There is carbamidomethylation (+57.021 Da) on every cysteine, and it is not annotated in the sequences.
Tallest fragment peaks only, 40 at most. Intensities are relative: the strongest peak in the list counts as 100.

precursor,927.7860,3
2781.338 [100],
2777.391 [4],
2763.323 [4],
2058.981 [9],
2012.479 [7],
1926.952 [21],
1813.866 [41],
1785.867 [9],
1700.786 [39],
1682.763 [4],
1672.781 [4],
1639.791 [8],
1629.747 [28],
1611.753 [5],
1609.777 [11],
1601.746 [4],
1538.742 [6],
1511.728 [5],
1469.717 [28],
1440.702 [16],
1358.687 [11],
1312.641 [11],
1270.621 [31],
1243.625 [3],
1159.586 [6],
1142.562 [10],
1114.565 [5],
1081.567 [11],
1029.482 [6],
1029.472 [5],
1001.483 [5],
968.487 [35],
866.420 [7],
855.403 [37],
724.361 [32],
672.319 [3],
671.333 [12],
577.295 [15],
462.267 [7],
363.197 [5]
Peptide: FGGLRDGYYIQAQCAIIMFDVTSR
Estimated probability: 0.99
Theoretical neutral mass: 2780.3414 Da
Mass error: -1.9 ppm
Backbone bonds with an ion: 14 of 23
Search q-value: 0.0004
Protein match: GTP-binding nuclear protein Ran (RAN, P62826)
Protein positions: 72-95
Ion assignments:
  363.197 y3
  462.267 y4
  577.295 y5
  671.333 b12 2+
  724.361 y6
  855.403 y7
  866.420 b8
  968.487 y8
  1001.483 a9
  1029.482 b9
  1081.567 y9
  1114.565 a10
  1142.562 b10
  1270.621 b11
  1312.641 y11
  1440.702 y12
  1469.717 b13
  1511.728 y13
  1601.746 a14
  1629.747 b14
  1639.791 y14
  1672.781 a15
  1682.763 b15-H2O
  1700.786 b15
  1785.867 a16
  1813.866 b16
  1926.952 b17
  2781.338 p

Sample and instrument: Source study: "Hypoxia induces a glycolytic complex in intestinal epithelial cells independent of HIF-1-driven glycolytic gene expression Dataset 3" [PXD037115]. Sampled organism(s): Homo sapiens. Recorded for this sample: strain: Caco-2; material: cells. Peptides were generated by digestion with trypsin. Spectra were acquired on Q Exactive. Fragments with a clear isotope pattern were recalculated as singly charged ions.